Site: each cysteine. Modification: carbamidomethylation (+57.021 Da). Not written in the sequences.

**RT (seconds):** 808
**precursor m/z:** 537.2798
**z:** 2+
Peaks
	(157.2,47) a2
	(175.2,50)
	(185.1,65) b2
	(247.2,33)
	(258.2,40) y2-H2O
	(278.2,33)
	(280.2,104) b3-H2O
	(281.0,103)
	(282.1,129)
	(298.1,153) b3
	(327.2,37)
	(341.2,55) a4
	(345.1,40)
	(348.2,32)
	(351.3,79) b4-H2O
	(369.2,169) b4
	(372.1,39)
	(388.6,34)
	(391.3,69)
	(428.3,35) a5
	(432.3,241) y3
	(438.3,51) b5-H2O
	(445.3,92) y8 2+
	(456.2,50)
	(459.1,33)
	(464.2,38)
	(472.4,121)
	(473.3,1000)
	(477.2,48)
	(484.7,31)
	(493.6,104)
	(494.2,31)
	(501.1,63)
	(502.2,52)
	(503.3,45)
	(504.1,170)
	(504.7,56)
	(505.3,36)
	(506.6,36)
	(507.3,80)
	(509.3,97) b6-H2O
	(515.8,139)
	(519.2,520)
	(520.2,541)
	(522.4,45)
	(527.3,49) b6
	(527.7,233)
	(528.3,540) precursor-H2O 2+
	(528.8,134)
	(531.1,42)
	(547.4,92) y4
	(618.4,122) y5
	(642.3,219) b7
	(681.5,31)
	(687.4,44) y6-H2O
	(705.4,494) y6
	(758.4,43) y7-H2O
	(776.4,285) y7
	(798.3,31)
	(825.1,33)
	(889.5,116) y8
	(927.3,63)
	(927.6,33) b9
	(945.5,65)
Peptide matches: {"SPLASADREK": "near certain, 99%"}
Modified residues: none; Elemental formula: C44H76N14O17; Calculated mass: 1072.5513 Da; Source protein: Piwi domain-containing protein (AB1Y20_012159, A0AB34IMP5); Protein positions: 21-30; Taxon: Prymnesium parvum; Order taken from the database: S1-P2, R8-E9

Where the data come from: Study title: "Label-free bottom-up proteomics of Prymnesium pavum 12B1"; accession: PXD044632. Species: Prymnesium parvum. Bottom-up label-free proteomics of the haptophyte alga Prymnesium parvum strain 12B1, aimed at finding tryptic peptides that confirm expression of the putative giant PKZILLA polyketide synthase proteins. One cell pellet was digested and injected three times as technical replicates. Sample details: strain: 12B1; material: lyophilized cell pellet; extract: tryptic peptides (urea/SDS lysate). Digestion of the proteins employed trypsin. Acquired on Orbitrap Fusion with CID. The fragment scans are low resolution (about ±0.5 m/z).